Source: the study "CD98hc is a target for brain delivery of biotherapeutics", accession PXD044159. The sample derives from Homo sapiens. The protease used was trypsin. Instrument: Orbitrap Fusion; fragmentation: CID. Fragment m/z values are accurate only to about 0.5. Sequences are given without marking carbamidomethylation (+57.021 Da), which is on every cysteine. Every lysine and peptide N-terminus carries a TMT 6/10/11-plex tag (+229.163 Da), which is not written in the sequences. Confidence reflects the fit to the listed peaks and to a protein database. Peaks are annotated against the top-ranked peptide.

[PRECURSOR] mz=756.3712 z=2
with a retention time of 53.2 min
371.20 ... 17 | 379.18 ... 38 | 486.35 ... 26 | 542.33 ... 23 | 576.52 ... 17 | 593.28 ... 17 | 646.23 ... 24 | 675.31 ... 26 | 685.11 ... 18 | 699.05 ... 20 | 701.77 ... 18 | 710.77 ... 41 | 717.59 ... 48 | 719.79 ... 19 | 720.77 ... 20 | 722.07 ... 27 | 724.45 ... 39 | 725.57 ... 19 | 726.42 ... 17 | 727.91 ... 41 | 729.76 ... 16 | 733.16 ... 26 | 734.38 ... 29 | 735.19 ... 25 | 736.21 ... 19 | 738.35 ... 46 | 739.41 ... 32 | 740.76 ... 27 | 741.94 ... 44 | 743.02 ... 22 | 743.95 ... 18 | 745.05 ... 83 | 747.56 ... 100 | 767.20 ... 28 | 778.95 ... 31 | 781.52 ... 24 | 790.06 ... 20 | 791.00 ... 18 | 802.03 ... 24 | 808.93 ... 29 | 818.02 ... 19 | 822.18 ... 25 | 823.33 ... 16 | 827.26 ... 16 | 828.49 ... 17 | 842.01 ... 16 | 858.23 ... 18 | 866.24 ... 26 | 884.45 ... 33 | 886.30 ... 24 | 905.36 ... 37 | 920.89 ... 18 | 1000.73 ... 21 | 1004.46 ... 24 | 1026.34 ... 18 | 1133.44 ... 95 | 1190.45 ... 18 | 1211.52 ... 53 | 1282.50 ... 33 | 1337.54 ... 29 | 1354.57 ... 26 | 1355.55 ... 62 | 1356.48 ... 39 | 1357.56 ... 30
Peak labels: [(379.18, "y3"), (486.35, "b3"), (646.23, "b4"), (747.56, "parent-H2O²⁺"), (767.20, "y6"), (866.24, "y7"), (905.36, "b6"), (1004.46, "b7"), (1026.34, "y8"), (1133.44, "b8"), (1190.45, "b9"), (1211.52, "y10"), (1337.54, "b10")]
Likeliest peptide: AGQCVCVEGFR 99%
Modifications: only the fixed ones; Molecular formula: C60[13C]4H103N18[15N]O19S2; Calculated mass: 1510.7224 Da; Backbone bonds with an ion: 9 of 10; Protein: Tenascin-X (TNXB, P22105); Position in protein: 700-710; Species: Homo sapiens